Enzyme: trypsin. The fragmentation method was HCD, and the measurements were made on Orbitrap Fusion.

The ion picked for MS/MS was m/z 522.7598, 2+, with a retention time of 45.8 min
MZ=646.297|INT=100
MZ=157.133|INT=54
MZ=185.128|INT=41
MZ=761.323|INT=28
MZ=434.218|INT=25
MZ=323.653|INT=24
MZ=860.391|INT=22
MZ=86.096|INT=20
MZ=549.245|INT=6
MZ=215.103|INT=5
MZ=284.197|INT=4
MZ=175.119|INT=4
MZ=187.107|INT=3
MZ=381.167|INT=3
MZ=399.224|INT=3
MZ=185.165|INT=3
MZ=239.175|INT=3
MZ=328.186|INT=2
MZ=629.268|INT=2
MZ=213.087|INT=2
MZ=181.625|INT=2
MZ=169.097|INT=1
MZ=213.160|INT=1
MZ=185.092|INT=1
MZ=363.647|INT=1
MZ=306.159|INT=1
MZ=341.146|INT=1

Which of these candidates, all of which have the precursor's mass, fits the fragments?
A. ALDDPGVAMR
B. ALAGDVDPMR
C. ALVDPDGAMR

It's C: ALVDPDGAMR.

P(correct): 0.99
Labelled peaks:
86.096,L/I immonium
157.133,a2
175.119,y1
185.092,DP-CO internal
185.128,b2
185.165,LV-CO internal
187.107,VD-CO internal
213.087,DP internal
213.160,LV internal
215.103,VD internal
284.197,b3
306.159,y2
323.653,y6²⁺
328.186,LVD internal
341.146,PDGA internal
381.167,y7²⁺
399.224,b4
434.218,y4
549.245,y5
629.268,y6-NH3
646.297,y6
761.323,y7
860.391,y8